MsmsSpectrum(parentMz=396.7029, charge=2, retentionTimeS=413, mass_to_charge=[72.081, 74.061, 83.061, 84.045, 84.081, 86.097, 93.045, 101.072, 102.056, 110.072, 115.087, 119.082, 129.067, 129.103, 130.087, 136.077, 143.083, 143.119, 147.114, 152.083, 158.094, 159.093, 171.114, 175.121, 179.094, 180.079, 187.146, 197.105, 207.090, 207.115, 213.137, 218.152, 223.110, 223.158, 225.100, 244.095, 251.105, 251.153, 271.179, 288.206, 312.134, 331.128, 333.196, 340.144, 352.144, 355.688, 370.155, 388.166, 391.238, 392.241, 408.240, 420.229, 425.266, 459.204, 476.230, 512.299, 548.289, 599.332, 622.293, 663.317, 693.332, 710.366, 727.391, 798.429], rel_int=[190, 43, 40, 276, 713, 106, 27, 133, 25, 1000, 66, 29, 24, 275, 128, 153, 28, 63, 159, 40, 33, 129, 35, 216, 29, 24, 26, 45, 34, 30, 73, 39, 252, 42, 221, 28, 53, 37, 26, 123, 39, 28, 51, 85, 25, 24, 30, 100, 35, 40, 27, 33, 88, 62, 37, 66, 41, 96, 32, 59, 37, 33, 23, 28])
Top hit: VACETAAK
Probability: 45%
Measured neutral mass: 791.391 Da
Peak annotations: 147.114 -> y1, 218.152 -> y2, 622.293 -> y6, 693.332 -> y7, 171.114 -> b2, 129.103 -> y1-18, 130.087 -> y1-17, 271.179 -> y3-18, 143.119 -> a2, 72.081 -> imm V, 74.061 -> imm T, 84.045 -> imm E-18, 84.081 -> imm K-17, 102.056 -> imm E

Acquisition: Taxon: Saccharomyces cerevisiae. The peptides result from digestion with trypsin. Fragmentation was carried out by HCD.